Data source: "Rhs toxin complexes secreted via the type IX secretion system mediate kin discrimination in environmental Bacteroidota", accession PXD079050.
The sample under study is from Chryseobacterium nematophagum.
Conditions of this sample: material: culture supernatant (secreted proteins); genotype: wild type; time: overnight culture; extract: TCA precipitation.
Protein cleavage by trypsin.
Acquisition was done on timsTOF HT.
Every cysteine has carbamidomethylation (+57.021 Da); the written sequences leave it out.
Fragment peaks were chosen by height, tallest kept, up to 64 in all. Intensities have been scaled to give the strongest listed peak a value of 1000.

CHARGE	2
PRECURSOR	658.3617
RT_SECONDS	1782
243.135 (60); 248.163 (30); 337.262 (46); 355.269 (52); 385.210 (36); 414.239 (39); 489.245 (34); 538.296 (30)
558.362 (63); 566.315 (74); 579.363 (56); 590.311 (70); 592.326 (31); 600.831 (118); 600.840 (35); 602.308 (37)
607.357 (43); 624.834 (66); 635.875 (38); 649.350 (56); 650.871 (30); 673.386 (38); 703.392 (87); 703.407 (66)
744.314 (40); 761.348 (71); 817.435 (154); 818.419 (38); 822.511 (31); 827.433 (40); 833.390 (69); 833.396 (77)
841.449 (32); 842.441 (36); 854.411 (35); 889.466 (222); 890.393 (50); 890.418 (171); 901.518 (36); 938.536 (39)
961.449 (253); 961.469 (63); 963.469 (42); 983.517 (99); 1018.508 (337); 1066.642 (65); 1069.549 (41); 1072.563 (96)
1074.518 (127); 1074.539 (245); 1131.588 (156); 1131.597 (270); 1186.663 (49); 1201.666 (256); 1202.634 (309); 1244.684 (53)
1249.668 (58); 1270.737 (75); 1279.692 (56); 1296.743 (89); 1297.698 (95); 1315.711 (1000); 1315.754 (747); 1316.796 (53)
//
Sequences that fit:
- IKLAGACLDAQR (firm, 99%)
Molecular formula: C55H98N18O17S; Monoisotopic mass: 1314.7078 Da; Backbone bonds with an ion: 6 of 11; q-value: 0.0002; Measured neutral mass: 1314.709 Da
Annotation: 337.262 [b3-H2O], 355.269 [b3], 414.239 [b8++], 489.245 [y4], 649.350 [prec-H2O++], 833.396 [y7], 890.418 [y8], 961.449 [y9], 1074.539 [y10], 1202.634 [y11], 1315.711 [prec]
Likely interfering peptide: IKGDNIDNILAK, 2+, precursor 657.38. Ions: 558.362 [y5], 673.386 [y6], 983.517 [b9], 1072.563 [y10]